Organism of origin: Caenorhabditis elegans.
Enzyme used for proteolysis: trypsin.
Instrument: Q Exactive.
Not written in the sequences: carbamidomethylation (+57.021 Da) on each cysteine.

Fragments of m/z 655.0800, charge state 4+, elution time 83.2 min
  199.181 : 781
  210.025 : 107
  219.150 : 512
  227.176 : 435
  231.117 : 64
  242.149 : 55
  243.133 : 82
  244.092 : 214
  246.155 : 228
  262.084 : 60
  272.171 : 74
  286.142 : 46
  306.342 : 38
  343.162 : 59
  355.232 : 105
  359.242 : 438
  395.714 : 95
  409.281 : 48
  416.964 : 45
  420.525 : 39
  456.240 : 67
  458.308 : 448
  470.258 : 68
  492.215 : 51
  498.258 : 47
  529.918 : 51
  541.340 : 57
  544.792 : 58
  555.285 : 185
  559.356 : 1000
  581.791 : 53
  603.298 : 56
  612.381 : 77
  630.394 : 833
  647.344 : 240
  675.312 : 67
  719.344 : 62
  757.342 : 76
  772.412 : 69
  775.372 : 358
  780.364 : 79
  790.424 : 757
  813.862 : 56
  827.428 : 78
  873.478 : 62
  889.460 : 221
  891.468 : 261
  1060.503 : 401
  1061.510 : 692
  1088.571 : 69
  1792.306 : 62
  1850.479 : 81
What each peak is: [(246.155, "y(2) +AR"), (359.242, "y(3) +L"), (458.308, "y(4) +V"), (559.356, "y(5) +T"), (630.394, "y(6) +A"), (790.424, "y(7) +C"), (395.714, "y(7) 2+"), (891.468, "y(8) +T"), (227.176, "b(2) +LI"), (355.232, "b(3) +Q"), (470.258, "b(4) +D"), (541.340, "y(5)-H2O"), (612.381, "y(6)-H2O"), (772.412, "y(7)-H2O"), (199.181, "a(2)"), (242.149, "int IQ"), (244.092, "int QD"), (262.084, "int TC"), (343.162, "int QDV")]
Candidates:
#1 LIQDVANKANEEAGDGTTCATVLAR (high, 90%)
Modified residues: only the fixed ones | Formula: C107H181N33O41S | Cleavages seen: 10 of 24 | From protein: Chaperonin homolog Hsp-60, mitochondrial (hsp-60, P50140) | Protein positions: 88-112 | Protein's organism: Caenorhabditis elegans | Measured neutral mass: 2616.291 Da | Residues the ladder does not order: V5-T17, A24-R25